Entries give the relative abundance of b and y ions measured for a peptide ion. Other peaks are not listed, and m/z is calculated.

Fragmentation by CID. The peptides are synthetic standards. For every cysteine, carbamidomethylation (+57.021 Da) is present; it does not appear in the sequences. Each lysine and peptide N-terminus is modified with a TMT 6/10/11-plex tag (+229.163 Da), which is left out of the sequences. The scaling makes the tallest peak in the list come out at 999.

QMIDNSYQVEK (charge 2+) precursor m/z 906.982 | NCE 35
358.229 164 b1
376.276 315 y1
489.269 287 b2
505.318 205 y2
602.353 205 b3
604.387 192 y3
606.309 14 y8++
662.851 27 y9++
717.380 999 b4
728.371 55 y10++
732.445 137 y4
831.423 150 b5
895.509 82 y5
918.455 68 b6
982.541 219 y6
1081.519 96 b7
1096.584 684 y7
1209.577 164 b8
1211.611 287 y8
1308.646 137 b9
1324.695 178 y9
1437.688 233 b10
1455.735 246 y10

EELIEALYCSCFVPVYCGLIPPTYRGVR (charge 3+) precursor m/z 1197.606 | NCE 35
359.213 51 b1
376.214 34 y6++
473.267 203 y8++
487.310 51 y4
488.255 288 b2
529.809 34 y9++
586.351 34 y10++
601.339 356 b3
614.862 34 y11++
694.877 51 y12++
714.424 305 b4
776.409 68 y13++
843.466 474 b5
848.474 68 y7
874.469 457 y15++
914.503 576 b6
924.003 34 y16++
945.526 305 y8
997.538 68 y17++
1027.587 677 b7
1058.611 85 y9
1077.553 102 y18++
1121.069 135 y19++
1171.695 34 y10
1228.716 34 y11
1282.616 491 y21++
1339.158 390 y22++
1350.681 119 b9
1374.677 999 y23++
1388.747 51 y12
1437.713 51 b10
1439.198 796 y24++
1495.740 593 y25++
1551.810 271 y13
1597.744 102 b11
1616.803 610 y27++
1630.805 34 b25++
1650.878 17 y14
1708.850 322 b27++
1744.812 102 b12
1747.931 135 y15
1843.881 457 b13
1847.000 17 y16

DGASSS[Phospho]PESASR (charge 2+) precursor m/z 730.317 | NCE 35
262.151 100 y2
333.188 40 y3
345.197 170 b1
402.219 30 b2
420.220 160 y4
473.256 70 b3
558.222 10 y11++
560.288 70 b4
646.315 999 y6
647.320 290 b5
813.314 20 y7
814.318 30 b6
900.346 10 y8
987.378 30 y9
1040.413 90 b8
1115.437 110 y11
1285.515 20 b11

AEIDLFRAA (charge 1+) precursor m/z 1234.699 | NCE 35
430.250 110 b2
464.262 30 y4
543.334 70 b3
577.346 999 y5
658.361 589 b4
692.373 60 y6
771.445 270 b5
805.457 370 y7
918.513 270 b6
934.499 30 y8
1074.615 490 b7
1145.652 210 b8